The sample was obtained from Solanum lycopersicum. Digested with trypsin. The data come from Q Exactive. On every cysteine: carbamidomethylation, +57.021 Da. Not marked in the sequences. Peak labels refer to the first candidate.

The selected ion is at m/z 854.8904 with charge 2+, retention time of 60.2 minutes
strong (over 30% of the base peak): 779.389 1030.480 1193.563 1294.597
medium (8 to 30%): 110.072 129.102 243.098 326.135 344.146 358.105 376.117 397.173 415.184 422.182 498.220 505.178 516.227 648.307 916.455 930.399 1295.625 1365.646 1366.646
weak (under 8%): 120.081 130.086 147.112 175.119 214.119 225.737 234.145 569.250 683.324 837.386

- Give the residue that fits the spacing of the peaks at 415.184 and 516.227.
  That is a gap of 101.043, so it matches threonine (T) (residue mass 101.048).

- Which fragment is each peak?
  175.119 → y1 +R
422.182 → y3 +SC
569.250 → y4 +F
779.389 → y6 +PL
916.455 → y7 +H
1030.480 → y8 +N
1193.563 → y9 +Y
1294.597 → y10 +T
1365.646 → y11 +A
683.324 → y11^2+
243.098 → b2 +[Acetyl]-AE
344.146 → b3 +T
415.184 → b4 +A
516.227 → b5 +T
930.399 → b8 +YNH
326.135 → b3-18
397.173 → b4-18
498.220 → b5-18
110.072 → imm(H)
120.081 → imm(F)
1366.646 → y11 M+1

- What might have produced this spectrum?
    [Acetyl]-AETATYNHPLFSCR: 0.99